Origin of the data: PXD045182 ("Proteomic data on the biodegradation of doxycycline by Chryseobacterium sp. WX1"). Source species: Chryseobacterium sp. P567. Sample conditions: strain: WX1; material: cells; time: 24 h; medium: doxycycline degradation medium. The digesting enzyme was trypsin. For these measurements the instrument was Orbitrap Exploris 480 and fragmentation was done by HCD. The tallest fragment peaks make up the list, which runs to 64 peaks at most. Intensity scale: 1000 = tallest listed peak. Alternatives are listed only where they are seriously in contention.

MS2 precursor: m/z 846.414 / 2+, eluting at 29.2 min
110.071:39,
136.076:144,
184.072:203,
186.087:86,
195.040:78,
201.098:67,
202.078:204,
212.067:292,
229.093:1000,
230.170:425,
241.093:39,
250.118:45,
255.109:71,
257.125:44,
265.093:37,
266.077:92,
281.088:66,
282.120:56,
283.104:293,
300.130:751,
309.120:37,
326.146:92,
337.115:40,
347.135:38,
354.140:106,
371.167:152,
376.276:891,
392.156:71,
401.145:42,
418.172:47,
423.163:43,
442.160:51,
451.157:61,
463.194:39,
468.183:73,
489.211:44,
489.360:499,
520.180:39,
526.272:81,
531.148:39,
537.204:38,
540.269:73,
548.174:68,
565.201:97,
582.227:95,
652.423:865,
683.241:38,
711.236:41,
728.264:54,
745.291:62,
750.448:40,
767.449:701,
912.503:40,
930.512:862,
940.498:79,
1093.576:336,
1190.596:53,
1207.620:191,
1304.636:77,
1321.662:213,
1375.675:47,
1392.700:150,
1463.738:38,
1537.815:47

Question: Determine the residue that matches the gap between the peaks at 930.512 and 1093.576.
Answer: The observed gap, 163.064, agrees with the residue mass of tyrosine (Y), 163.063.

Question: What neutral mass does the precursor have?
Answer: The calculation (m/z − 1.00728) × 2 returns 1690.813 Da.

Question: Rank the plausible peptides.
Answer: NNAANNYYDYLK[TMT6plex] [99%]

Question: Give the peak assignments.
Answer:
b2 229.093
y1 376.276
y3 652.423
y5 930.512
b3 300.130
y4 767.449
y2 489.360
intact tag 230.170
y6 1093.576
b3-NH3 283.104
b2-NH3 212.067
y8 1321.662
y7 1207.620
b4 371.167
y9 1392.700
Y immonium 136.076
b4-NH3 354.140
b6-NH3 582.227
internal NA 186.087
y8-NH3 1304.636
b5-NH3 468.183
internal NNY 392.156
a2 201.098
b7-NH3 745.291
b3-H2O 282.120
y7-NH3 1190.596
internal YYD 442.160
y9-NH3 1375.675
internal NAA 257.125
y5-H2O 912.503
internal ANNY 463.194
y10 1463.738

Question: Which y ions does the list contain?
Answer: y1, y2, y3, y4, y5, y6, y7, y8, y9 and y10.

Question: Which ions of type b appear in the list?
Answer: b2, b3 and b4.